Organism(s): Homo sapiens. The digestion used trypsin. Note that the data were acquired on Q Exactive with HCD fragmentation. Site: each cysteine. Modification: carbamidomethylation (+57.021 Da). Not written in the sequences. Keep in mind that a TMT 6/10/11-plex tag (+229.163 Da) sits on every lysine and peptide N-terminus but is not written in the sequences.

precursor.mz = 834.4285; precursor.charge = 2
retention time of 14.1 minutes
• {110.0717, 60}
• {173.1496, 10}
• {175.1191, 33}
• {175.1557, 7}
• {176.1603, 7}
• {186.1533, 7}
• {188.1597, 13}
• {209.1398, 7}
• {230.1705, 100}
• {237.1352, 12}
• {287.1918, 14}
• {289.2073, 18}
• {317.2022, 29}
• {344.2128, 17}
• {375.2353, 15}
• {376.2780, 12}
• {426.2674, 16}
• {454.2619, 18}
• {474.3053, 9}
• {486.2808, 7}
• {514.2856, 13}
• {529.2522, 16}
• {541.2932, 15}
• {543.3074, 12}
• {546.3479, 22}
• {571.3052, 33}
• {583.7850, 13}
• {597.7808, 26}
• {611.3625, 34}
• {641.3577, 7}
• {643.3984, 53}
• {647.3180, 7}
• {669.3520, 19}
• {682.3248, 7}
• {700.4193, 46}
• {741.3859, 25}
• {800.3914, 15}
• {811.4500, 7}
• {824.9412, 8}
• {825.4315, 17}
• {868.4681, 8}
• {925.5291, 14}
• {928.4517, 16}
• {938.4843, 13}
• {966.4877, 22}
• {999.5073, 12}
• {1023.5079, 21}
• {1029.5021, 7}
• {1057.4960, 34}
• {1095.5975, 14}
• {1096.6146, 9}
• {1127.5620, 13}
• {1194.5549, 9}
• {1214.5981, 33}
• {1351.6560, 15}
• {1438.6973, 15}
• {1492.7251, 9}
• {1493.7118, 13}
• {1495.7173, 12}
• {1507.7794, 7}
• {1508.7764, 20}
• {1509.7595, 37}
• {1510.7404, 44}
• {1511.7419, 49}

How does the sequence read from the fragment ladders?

Neutral mass 1666.842 Da (precursor m/z 834.4285, 2+).

y ladder from the C-terminus, baseline water + proton = 19.018:
y1 175.1191: +156.1013 = R
y3 375.2353: +200.1162 = maybe L/I + S, or T + V; order not shown
y4 474.3053: +99.0700 = V
y5 611.3625: +137.0572 = H
y7 868.4681: +257.1056 = maybe A + W, or E + Q; order not shown
y8 999.5073: +131.0392 = M
y9 1127.5620: +128.0547 = Q
y10 1214.5981: +87.0361 = S
y11 1351.6560: +137.0579 = H
Remaining mass between the last y ion and MH+: 316.19 = S with the terminal +229.16

From the N-terminus, the b series, with one proton (1.007) as its origin:
b1 317.2022: +316.1949 = S with the terminal +229.16
b2 454.2619: +137.0597 = H
b3 541.2932: +87.0313 = S
b4 669.3520: +128.0588 = Q
b5 800.3914: +131.0394 = M
b6 928.4517: +128.0603 = Q
b7 1057.4960: +129.0443 = E
b8 1194.5549: +137.0589 = H

So far the sequence reads SHSQMQEHV<gap 200.1162>R, with masses in place of the unread parts.

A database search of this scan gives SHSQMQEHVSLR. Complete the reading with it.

200.1162: SL, 200.116 by calculation
Whole peptide: calculated 1666.841 Da, measured 1666.842.

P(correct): 99%
Annotated peaks: imm H 110.0717; y1 175.1191; HV-CO internal 209.1398; cleaved tag 230.1705; HV internal 237.1352; a1 289.2073; b1 317.2022; y3 375.2353; a2 426.2674; b2 454.2619; y4 474.3053; b7(2+) 529.2522; b3 541.2932; b8(2+) 597.7808; y5 611.3625; a4 641.3577; b9(2+) 647.3180; b4 669.3520; b10-NH3(2+) 682.3248; b5 800.3914; precursor-H2O(2+) 825.4315; y7 868.4681; b6 928.4517; y8 999.5073; a7 1029.5021; b7 1057.4960; y9 1127.5620; b8 1194.5549; y10 1214.5981; y11 1351.6560